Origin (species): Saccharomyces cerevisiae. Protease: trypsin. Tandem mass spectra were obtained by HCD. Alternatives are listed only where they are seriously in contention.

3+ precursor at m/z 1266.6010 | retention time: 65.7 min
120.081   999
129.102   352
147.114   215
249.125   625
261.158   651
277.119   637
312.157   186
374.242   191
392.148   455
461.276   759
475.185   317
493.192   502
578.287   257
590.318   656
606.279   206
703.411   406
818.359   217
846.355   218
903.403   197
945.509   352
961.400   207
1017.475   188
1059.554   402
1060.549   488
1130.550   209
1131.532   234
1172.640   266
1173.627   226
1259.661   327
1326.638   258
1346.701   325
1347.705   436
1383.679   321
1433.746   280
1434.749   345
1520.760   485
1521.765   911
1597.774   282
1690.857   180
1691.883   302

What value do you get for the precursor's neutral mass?
It is 3796.781 Da, since (m/z − 1.00728) × 3 gives that value.

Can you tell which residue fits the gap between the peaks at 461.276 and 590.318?
The separation is 129.042, consistent with glutamate (E) at residue mass 129.043.

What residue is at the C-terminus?
Lysine (K)

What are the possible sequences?
* FEDTLNNSLLSDDDKDAVDGISSSSLNNQIESLNK | very high

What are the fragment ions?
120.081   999 [F immonium]
129.102   352 [y(1)-H2O+]
147.114   215 [y(1)+]
249.125   625 [a(2)+]
261.158   651 [y(2)+]
277.119   637 [b(2)+]
312.157   186 [?]
374.242   191 [y(3)+]
392.148   455 [b(3)+]
461.276   759 [y(4)+]
475.185   317 [b(4)-H2O+]
493.192   502 [b(4)+]
578.287   257 [a(5)+]
590.318   656 [y(5)+]
606.279   206 [b(5)+]
703.411   406 [y(6)+]
818.359   217 [?]
846.355   218 [?]
903.403   197 [b(16)-NH3++]
945.509   352 [y(8)+]
961.400   207 [?]
1017.475   188 [b(9)-NH3+]
1059.554   402 [y(9)+]
1060.549   488 [y(9)+ isotope]
1130.550   209 [b(10)-NH3+]
1131.532   234 [?]
1172.640   266 [y(10)+]
1173.627   226 [?]
1259.661   327 [y(11)+]
1326.638   258 [?]
1346.701   325 [y(12)+]
1347.705   436 [y(12)+ isotope]
1383.679   321 [?]
1433.746   280 [y(13)+]
1434.749   345 [y(13)+ isotope]
1520.760   485 [y(14)+]
1521.765   911 [?]
1597.774   282 [?]
1690.857   180 [y(16)+]
1691.883   302 [?]

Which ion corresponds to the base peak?
At m/z 120.081 the ion is F immonium, which denotes the immonium ion of phenylalanine.

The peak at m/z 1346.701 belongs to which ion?
The peak at m/z 1346.701 comes from y(12)+, that is, the last 12 residues (SSLNNQIESLNK), charge 1+.

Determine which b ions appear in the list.
b2, b3, b4 and b5.

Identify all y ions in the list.
y1, y2, y3, y4, y5, y6, y8, y9, y10, y11, y12, y13, y14 and y16.